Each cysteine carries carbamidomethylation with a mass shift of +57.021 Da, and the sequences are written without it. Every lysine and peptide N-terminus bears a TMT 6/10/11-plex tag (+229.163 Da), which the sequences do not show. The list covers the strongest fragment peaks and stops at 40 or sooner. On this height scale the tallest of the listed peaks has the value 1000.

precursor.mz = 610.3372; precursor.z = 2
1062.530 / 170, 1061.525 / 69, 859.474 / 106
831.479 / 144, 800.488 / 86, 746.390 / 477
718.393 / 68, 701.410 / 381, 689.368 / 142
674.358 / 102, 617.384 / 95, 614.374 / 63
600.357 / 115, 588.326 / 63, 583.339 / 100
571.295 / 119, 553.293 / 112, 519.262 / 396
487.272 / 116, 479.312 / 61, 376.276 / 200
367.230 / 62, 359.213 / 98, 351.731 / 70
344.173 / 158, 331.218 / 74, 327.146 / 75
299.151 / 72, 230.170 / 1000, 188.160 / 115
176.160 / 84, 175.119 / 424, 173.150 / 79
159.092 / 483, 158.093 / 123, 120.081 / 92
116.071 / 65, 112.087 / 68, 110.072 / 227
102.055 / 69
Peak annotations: 175.119 (y1 +R), 588.326 (y5), 701.410 (y6 +L), 519.262 (b3 +SSD), 689.368 (b5 +LG), 746.390 (b6 +G), 859.474 (b7 +L), 158.093 (y1-NH3), 344.173 (y2-NH3), 571.295 (y5-NH3), 718.393 (a6), 831.479 (a7), 112.087 (immonium R-NH3), 159.092 (immonium W), 230.170 (intact tag)
Top hit: SSDLGGLWR
Chance of being right: 99%
Close rivals: -
Modified residues: only the fixed ones; Formula: C51[13C]4H87N14[15N]O16; Monoisotopic mass: 1218.6560 Da; Precursor error: +3.2 ppm; Intensity explained: 63%; Backbone bonds with an ion: 6 of 8; Order not shown by the fragments: S1-D3

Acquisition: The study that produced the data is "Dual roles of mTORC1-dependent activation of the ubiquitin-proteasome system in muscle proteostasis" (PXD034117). Origin (species): Mus musculus. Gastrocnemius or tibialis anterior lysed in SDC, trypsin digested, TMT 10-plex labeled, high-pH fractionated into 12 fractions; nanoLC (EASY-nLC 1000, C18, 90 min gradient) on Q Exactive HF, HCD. Conditions of this sample: material: skeletal muscle. The enzyme used for digestion was trypsin. The experiment used Q Exactive HF as its mass spectrometer.